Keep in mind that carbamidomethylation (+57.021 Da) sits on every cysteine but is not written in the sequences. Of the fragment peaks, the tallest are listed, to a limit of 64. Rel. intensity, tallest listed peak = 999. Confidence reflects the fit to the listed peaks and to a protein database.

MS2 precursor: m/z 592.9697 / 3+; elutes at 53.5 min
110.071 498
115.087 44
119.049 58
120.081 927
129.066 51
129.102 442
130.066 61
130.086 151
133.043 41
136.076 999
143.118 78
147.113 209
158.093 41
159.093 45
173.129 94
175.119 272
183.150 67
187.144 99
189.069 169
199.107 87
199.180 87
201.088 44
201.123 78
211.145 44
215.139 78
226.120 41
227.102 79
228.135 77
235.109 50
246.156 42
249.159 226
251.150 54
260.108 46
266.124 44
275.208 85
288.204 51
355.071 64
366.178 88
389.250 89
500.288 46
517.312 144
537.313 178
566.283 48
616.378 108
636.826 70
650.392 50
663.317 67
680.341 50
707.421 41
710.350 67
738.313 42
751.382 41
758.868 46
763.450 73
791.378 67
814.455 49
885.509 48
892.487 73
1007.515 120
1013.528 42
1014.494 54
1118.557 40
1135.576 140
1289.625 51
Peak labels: y1+ (175.119) | y2+ (288.204) | y3+ (389.250) | y4+ (517.312) | y5+ (616.378) | y6+ (763.450) | y7+ (892.487) | y8+ (1007.515) | y9+ (1135.576) | y10++ (636.826) | y1-NH3+ (158.093) | y4-NH3+ (500.288) | y9-NH3+ (1118.557) | a2+ (249.159) | internal TL-CO (187.144) | internal TL (215.139) | internal VQ (228.135) | internal LH (251.150) | internal HQ (266.124) | internal DLH (366.178) | H immonium (110.071) | F immonium (120.081) | Y immonium (136.076)
First choice: YIDLHQDEFVQTLR, 99%
Modifications: none; Mass error: +1.7 ppm; Explained intensity: 58%; Bonds covered: 10 of 13; Precursor neutral mass: 1775.887 Da

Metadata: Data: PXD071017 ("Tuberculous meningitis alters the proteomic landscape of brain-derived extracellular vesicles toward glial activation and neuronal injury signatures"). This one is from Oryctolagus cuniculus. The sample: material: brain-derived extracellular vesicles. The peptides come from proteins digested with trypsin. The experiment used Orbitrap Exploris 240 as its mass spectrometer.